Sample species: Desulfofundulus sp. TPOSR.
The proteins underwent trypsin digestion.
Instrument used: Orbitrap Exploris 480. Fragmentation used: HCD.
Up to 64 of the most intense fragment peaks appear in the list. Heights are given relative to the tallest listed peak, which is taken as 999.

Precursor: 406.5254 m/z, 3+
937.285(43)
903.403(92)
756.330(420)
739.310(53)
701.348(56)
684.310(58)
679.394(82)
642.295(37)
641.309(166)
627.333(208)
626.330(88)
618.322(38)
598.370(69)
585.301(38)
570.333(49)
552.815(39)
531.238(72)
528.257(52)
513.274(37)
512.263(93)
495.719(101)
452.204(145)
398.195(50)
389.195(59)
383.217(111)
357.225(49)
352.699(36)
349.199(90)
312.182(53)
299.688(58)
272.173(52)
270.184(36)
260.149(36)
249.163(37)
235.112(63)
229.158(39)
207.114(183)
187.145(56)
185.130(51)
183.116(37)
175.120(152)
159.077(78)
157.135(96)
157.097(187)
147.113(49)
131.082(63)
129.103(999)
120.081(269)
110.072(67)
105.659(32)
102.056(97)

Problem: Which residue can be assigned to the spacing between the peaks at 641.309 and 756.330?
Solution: The distance between the peaks is 115.021, which fits the residue mass of aspartate (D), 115.027.

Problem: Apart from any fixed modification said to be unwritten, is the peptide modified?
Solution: No, none to report.

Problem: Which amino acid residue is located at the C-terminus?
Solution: The residue is arginine (R).

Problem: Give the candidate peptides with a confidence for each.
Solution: GVASFDEEAHR
Chance of being right: 99%

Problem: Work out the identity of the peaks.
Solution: 129.103 is a2, 756.330 is y6, 120.081 is imm F, 157.097 is b2, 641.309 is y5, 175.120 is y1, 452.204 is y7++, 383.217 is y3, 495.719 is y8++, 102.056 is imm E, 512.263 is y4, 903.403 is y7, 159.077 is internal-AS, 531.238 is y9++, 110.072 is imm H, 131.082 is internal-AS-CO, 312.182 is y2, 739.310 is y6-NH3

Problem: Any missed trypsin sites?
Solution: Zero.